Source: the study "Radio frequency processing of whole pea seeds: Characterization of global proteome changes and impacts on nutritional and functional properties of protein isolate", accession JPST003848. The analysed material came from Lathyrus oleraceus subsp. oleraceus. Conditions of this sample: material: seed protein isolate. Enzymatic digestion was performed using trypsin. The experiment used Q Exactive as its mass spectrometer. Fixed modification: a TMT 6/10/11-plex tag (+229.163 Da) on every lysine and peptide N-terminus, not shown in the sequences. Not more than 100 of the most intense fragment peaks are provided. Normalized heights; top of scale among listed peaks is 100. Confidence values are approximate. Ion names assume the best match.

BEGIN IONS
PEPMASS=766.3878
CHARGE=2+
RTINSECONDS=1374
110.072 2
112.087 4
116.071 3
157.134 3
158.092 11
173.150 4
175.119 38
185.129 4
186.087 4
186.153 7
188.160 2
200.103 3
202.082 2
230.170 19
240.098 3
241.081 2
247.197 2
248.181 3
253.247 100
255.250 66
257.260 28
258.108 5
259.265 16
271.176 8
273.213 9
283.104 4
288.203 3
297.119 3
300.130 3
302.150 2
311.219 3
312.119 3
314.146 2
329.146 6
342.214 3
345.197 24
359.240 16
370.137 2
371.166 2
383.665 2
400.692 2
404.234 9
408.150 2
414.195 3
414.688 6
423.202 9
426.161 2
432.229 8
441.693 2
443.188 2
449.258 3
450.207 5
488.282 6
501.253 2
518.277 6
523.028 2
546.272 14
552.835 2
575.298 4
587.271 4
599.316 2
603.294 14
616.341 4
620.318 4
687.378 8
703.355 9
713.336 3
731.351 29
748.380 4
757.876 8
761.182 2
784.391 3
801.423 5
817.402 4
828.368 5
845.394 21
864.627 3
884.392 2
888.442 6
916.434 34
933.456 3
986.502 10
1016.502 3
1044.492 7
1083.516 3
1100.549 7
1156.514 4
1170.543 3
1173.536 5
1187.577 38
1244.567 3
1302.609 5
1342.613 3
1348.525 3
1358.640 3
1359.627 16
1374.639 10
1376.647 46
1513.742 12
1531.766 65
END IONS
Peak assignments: [(1531.766, "parent"), (175.119, "y1"), (1187.577, "y11"), (916.434, "b7"), (731.351, "b5"), (345.197, "b1"), (845.394, "b6"), (230.170, "whole tag"), (359.240, "y3"), (546.272, "b3"), (603.294, "b4"), (158.092, "y1-NH3"), (986.502, "y9"), (703.355, "a5"), (404.234, "a2"), (687.378, "y6"), (271.176, "y2-NH3"), (432.229, "b2"), (757.876, "parent-NH3^2"), (1100.549, "y10"), (1044.492, "b8"), (888.442, "a7"), (488.282, "y4"), (329.146, "int. AQE"), (518.277, "a3"), (1173.536, "b9"), (801.423, "y7"), (828.368, "b6-NH3"), (616.341, "y5"), (112.087, "imm. R-NH3"), (575.298, "a4"), (817.402, "a6"), (1156.514, "b9-NH3"), (784.391, "y7-NH3"), (342.214, "y3-NH3"), (300.130, "int. NGQ"), (288.203, "y2"), (1083.516, "y10-NH3"), (1016.502, "a8"), (1170.543, "y11-NH3"), (1244.567, "b10"), (713.336, "b5-H2O"), (314.146, "int. QNA"), (371.166, "int. GQNA"), (443.188, "int. NAQE"), (599.316, "y5-NH3")]
Likeliest peptide: DSNGQNAQEALR - 0.99
Molecular formula: C58[13C]4H103N20[15N]O24
Monoisotopic mass: 1530.7589 Da
Explained intensity: 52%
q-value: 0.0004
Measured neutral mass: 1530.761 Da